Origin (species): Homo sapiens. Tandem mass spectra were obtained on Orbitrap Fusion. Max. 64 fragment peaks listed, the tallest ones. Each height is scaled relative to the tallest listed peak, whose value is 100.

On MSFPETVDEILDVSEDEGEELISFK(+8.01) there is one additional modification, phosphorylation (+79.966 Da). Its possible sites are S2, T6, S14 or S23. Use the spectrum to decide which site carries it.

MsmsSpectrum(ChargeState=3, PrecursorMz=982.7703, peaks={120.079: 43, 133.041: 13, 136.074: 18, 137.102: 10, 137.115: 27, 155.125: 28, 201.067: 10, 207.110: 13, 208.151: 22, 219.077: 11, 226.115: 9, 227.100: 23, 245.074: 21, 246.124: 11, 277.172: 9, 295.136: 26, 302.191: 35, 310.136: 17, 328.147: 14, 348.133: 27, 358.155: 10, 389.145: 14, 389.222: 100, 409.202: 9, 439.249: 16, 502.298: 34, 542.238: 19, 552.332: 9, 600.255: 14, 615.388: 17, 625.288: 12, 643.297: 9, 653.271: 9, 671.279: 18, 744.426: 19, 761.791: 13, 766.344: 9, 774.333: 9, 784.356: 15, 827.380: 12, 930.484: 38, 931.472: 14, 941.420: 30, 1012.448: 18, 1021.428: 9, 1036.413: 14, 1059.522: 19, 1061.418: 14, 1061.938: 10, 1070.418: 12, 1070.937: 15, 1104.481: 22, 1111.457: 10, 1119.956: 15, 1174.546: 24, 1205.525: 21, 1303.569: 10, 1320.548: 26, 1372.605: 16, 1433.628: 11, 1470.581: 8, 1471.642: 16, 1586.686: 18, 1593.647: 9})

Ion(s) b9 at 1036.413 and y12 at 1470.581: match for S14, no match for T6. y3 at 389.222, y4 at 502.298 and y8 at 930.484 can be explained by S14 but not by S23. Fits S14, not S2: b2 at 219.077, b9 at 1036.413 and y12 at 1470.581. The peptide is MSFPETVDEILDVS(+79.97)EDEGEELISFK(+8.01), with the modification on S14.

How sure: secure
Annotated peaks: 389.222 = y3; 120.079 = imm. F; 930.484 = y8; 302.191 = y2; 502.298 = y4; 155.125 = y1; 348.133 = b3-H2O; 137.115 = y1-H2O; 1174.546 = y10; 227.100 = int PE; 245.074 = int DE; 1059.522 = y9; 542.238 = int PETVD; 744.426 = y6; 671.279 = int PETVDE; 1586.686 = y14-H3PO4; 615.388 = y5; 310.136 = int PET-H2O; 1372.605 = y12-H3PO4; 328.147 = int PET; 931.472 = y8 isotope; 1036.413 = b9; 219.077 = b2; 201.067 = b2-H2O; 358.155 = int DEI; 1303.569 = y11; 774.333 = b7-H2O; 643.297 = y11-H2O++; 1470.581 = y12